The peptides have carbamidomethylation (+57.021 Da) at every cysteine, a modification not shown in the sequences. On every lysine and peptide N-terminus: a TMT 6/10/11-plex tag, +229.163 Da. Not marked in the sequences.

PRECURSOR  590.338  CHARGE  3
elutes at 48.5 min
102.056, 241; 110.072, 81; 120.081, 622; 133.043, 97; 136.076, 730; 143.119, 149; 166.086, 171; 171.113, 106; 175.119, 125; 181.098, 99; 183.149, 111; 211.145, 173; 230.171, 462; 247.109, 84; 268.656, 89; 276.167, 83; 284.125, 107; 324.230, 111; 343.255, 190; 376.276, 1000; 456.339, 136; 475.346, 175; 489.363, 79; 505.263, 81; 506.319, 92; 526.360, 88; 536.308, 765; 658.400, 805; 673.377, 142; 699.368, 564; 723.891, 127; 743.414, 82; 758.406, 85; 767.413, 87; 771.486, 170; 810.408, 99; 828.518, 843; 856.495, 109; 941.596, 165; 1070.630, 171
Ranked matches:
1. ILSDIGLEYCK - very strong
Mods: only the fixed ones | Matched intensity: 61% | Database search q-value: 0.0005 | Source protein: Activity-dependent neuroprotector homeobox protein (Adnp, Q9JKL8) | Protein positions: 22-32 | Organism: Rattus norvegicus | Residues whose order the peaks leave open: S3-D4, G6-L7
Matched peaks:
ion	m/z
y1	376.276
b4	658.400
y2	536.308
imm Y	136.076
y3	699.368
cleaved tag	230.171
imm E	102.056
b1	343.255
b8	1070.630
b5	771.486
b7	941.596
internal-IG-28	143.119
b2	456.339
internal-IG	171.113
y4-18	810.408
imm C(cam)	133.043
y2^2	268.656

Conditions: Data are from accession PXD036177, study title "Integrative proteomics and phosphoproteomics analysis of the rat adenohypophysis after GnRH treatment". Organism(s): Rattus norvegicus. The sample: material: adenohypophysis; multiplexed conditions: negative control and GnRH (gonadorelin) treated. Proteins were cut into peptides with trypsin. Fragmentation by HCD; spectra measured on Q Exactive HF.